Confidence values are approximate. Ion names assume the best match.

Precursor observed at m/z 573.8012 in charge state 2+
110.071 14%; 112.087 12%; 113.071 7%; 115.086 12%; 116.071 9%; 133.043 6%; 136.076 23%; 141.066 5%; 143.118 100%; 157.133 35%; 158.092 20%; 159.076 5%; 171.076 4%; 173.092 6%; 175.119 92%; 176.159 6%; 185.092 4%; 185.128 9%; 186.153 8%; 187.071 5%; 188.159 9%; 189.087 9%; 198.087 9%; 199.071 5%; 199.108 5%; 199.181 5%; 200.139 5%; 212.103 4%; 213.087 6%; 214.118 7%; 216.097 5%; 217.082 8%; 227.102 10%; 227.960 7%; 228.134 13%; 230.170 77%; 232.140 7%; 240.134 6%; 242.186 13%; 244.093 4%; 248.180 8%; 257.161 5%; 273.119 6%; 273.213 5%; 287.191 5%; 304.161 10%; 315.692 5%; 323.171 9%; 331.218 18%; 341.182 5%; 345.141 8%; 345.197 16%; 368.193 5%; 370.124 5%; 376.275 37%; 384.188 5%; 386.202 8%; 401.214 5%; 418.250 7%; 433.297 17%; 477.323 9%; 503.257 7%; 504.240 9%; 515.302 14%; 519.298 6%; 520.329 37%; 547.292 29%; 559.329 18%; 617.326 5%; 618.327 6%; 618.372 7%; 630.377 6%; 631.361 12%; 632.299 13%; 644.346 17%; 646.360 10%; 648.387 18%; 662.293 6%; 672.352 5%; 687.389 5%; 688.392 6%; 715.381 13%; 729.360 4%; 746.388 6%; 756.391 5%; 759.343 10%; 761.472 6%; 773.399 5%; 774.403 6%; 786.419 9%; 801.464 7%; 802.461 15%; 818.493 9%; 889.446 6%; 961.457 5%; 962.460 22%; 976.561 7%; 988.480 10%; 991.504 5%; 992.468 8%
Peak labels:
175.119: y1 +R
503.257: y5
632.299: y6 +E
287.191: b1 +[+229.1629]-G
515.302: b3 +LD
644.346: b4 +E
715.381: b5 +A
786.419: b6 +A
158.092: y1-NH3
273.119: y2-NH3
687.389: a5
112.087: immonium R-NH3
230.170: cleaved tag
Proposed sequence: [+229.1629]-GLDEAAADR
Est. probability: 0.99
Other contenders: -
Modified residues: a TMT 6/10/11-plex tag on the N-terminus
Chemical formula: C44[13C]4H80N13[15N]O18
Monoisotopic mass: 1145.5880 Da
Explained intensity: 24%
From protein: histidine--tRNA ligase (HisRS, Q8IQX8)
Residues: 303-311
Species: Drosophila melanogaster
Measured neutral mass: 1145.588 Da
Order taken from the database: L2-D3, A7-D8

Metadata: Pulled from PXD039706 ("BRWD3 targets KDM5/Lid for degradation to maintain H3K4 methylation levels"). Origin (species): Drosophila melanogaster. Conditions of this sample: material: embryos; time: 18-24 h after egg laying; extract: anti-HA immunoprecipitation; mixed conditions: BRWD3-HA IP and Oregon-R control IP, 3 replicates each. Peptides were produced with trypsin as the protease. MS/MS on Orbitrap Fusion, fragmentation by HCD.